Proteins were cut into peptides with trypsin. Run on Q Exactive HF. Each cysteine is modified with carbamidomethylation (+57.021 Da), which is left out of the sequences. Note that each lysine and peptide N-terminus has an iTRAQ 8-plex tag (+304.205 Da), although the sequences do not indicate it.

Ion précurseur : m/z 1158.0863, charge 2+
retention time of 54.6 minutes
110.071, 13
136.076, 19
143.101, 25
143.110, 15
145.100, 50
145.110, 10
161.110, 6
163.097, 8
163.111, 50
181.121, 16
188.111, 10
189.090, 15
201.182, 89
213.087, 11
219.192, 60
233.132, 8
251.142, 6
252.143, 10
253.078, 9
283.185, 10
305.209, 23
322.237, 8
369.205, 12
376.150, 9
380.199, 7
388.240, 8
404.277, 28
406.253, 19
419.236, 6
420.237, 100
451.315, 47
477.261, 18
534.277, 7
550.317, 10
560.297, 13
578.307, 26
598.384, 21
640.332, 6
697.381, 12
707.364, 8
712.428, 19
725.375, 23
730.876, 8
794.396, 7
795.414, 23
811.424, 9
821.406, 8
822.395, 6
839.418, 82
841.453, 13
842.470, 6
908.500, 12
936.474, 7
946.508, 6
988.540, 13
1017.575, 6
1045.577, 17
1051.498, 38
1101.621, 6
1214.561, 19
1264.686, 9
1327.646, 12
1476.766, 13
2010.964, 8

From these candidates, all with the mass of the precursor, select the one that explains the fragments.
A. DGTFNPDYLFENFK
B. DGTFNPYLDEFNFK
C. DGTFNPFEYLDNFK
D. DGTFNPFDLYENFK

A, namely DGTFNPDYLFENFK.

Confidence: 99%
Fragment ions:
  136.076 immonium Y
  213.087 internal PD
  376.150 internal PDY
  420.237 b1
  451.315 y1
  477.261 b2
  550.317 a3
  560.297 b3-H2O
  578.307 b3
  598.384 y2
  697.381 a4
  707.364 b4-H2O
  712.428 y3
  725.375 b4
  811.424 a5
  821.406 b5-H2O
  822.395 b5-NH3
  839.418 b5
  936.474 b6
  988.540 y5
  1051.498 b7
  1101.621 y6
  1214.561 b8
  1264.686 y7
  1327.646 b9
  1476.766 y9